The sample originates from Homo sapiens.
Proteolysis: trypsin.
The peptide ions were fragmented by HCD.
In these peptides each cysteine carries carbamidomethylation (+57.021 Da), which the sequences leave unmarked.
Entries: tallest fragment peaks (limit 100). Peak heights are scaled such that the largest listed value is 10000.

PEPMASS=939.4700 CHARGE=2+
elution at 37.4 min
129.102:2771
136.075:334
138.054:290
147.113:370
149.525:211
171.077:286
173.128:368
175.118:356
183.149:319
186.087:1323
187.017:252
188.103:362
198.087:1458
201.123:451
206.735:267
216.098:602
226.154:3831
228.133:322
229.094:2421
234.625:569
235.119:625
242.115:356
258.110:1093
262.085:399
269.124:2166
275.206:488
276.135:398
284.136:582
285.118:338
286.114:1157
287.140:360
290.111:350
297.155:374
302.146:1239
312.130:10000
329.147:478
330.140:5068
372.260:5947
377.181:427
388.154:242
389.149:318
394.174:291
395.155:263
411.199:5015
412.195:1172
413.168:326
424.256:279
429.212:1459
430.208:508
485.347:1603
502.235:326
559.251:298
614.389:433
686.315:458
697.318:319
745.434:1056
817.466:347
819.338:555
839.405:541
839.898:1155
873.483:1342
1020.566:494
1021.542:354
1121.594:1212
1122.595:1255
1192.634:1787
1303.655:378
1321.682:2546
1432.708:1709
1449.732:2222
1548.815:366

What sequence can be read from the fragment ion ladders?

Precursor at m/z 939.4700 and 2+, hence neutral mass 1876.925 Da.

The y series goes from the C-terminus, and its starting value is water plus a proton (19.018):
y1 147.113: +128.095 = K
y2 275.206: +128.093 = K
y3 372.260: +97.054 = P
y4 485.347: +113.087 = L/I
y5 614.389: +129.042 = E
y6 745.434: +131.045 = M
y7 873.483: +128.049 = Q
y8 1020.566: +147.083 = F
y9 1121.594: +101.028 = T
y10 1192.634: +71.040 = A
y11 1321.682: +129.048 = E
y12 1449.732: +128.050 = Q
y13 1548.815: +99.083 = V
Between the last y ion and the whole peptide (MH+): 329.12 = residues not identified by this step

b series (read from the N-terminus; start 1.007, a proton):
b2 229.094: +228.087 = a gap consistent with M + P, or N + N
b3 330.140: +101.046 = T
b4 429.212: +99.072 = V
b6 686.315: +257.103 = a gap consistent with A + W, or C(+57.02) + P, or E + Q

Together the steps give {228.087}TVQEATFQMELPKK, with each open stretch written as its mass. L is written for L/I.

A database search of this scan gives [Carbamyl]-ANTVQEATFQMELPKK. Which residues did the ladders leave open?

228.087 = [Carbamyl]-AN (calculated 228.086)
Calculated mass 1876.935 Da; observed 1876.925 Da.

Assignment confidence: high, 90%
Assigned peaks: b3-18 312.130; y3 372.260; b3 330.140; b4-18 411.199; int. PK 226.154; y1-18 129.102; y11 1321.682; b2 229.094; y12 1449.732; y10 1192.634; y12-17 1432.708; y4 485.347; b4 429.212; int. NT-18 198.087; y7 873.483; y9 M+1 1122.595; a3 302.146; y9 1121.594; int. QE 258.110; y6 745.434; int. NT 216.098; y8 1020.566; y2 275.206; int. QEA 329.147; b6 686.315; int. TV 201.123; y5 614.389; int. TFQ 377.181; int. FQ 276.135; y11-18 1303.655; y1 147.113; int. TV-28 173.128; y13 1548.815; int. NT-28 188.103; int. QMEL 502.235; int. VQ 228.133; int. QME 389.149